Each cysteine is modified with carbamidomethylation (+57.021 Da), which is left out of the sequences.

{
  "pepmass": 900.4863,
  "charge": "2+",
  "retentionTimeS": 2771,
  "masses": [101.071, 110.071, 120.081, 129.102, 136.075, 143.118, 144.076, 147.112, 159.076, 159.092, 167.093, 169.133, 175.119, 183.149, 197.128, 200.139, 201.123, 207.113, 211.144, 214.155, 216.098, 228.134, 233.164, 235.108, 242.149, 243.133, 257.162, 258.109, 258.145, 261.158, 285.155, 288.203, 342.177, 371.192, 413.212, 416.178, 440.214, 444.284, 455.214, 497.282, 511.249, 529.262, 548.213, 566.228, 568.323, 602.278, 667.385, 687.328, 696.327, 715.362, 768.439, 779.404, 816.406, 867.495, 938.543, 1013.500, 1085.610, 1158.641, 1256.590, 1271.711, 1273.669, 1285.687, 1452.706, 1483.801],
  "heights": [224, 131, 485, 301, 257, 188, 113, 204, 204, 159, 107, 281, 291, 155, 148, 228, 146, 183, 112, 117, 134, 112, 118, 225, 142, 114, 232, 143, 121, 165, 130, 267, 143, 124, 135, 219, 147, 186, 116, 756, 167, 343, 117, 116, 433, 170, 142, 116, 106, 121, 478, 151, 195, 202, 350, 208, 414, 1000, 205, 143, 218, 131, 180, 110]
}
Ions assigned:
- y10, 1158.641
- imm(F), 120.081
- b5, 529.262
- y1-H2O, 129.102
- imm(Q), 101.071
- b4, 416.178
- y1, 147.112
- b2, 159.076
- y4, 444.284
- int. PIEDF, 602.278
- b5-H2O, 511.249
- int. QEL, 371.192
- int. PIEDFI, 715.362
- int. PIED, 455.214
Sequence: ASQELIPIEDFITPVK (prob. 90%)
PTMs: none
Monoisotopic mass: 1798.9717 Da
Precursor error: -7.6 ppm
Explained intensity: 28%
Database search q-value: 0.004
Protein match: Large ribosomal subunit protein mL40 (MRPL40, A0A9L0TIR7)
Position in protein: 182-197
Species: Equus caballus
Observed mass: 1798.958 Da
Stretches of unproven order: A1-S2, Q3-E4, P7-I12, T13-V15

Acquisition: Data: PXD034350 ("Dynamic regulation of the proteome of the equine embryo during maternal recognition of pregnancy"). The analysed material came from Equus caballus. Sample conditions: material: embryo (conceptus). The protease here was trypsin. Fragment spectra were generated by HCD and measured on Q Exactive HF.